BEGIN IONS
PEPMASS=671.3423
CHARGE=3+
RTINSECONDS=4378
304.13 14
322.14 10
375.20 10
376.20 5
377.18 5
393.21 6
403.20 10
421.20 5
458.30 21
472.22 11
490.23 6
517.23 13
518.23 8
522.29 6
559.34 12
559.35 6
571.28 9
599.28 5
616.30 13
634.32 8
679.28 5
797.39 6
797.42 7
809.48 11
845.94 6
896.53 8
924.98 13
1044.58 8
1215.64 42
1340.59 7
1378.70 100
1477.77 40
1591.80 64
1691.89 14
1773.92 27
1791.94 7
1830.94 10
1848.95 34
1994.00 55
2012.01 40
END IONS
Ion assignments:
ion	m/z
y4	458.30
y5 +T	559.34
y7 +HL	809.48
y8 +S	896.53
y9++ +F	522.29
y11 +GD	1215.64
y12 +Y	1378.70
y13 +V	1477.77
y14 +N	1591.80
y15++ +V	845.94
y16 +T	1791.94
y17 +G	1848.95
y17++	924.98
b3 +YGT	322.14
b4 +V	421.20
b6 +NV	634.32
b7 +Y	797.39
b12	1340.59
y16-H2O	1773.92
y17-H2O	1830.94
b3-H2O	304.13
b4-H2O	403.20
b5-H2O	517.23
b5-NH3	518.23
b6-H2O	616.30
a4	393.21
p	2012.01
internal NVY	377.18
Putative IDs:
* YGTVNVYGDFSHLTPTIK | 99%
Formula: C93H138N22O28 | Monoisotopic mass: 2011.0051 Da | Error: -0.0 ppm | Intensity explained: 80% | Bond coverage: 13 of 17 | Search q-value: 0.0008 | From protein: RagB/SusD domain protein (Fjoh_0404, A5FMX2) | Residues: 316-333 | Taxon: Flavobacterium johnsoniae | Peptide ends: one end was not made by the enzyme | Order taken from the database: G8-D9, P15-K18

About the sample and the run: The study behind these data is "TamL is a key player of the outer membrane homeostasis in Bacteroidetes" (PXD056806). The specimen is from Flavobacterium johnsoniae. Outer membrane or OMV proteins digested by FASP with trypsin; nanoLC (C18 Aurora 25 cm, 60 min gradient) on timsTOF Pro with DDA-PASEF. Experimental condition: medium: CYE medium. Digestion of the proteins employed trypsin. Acquisition was done on timsTOF Pro.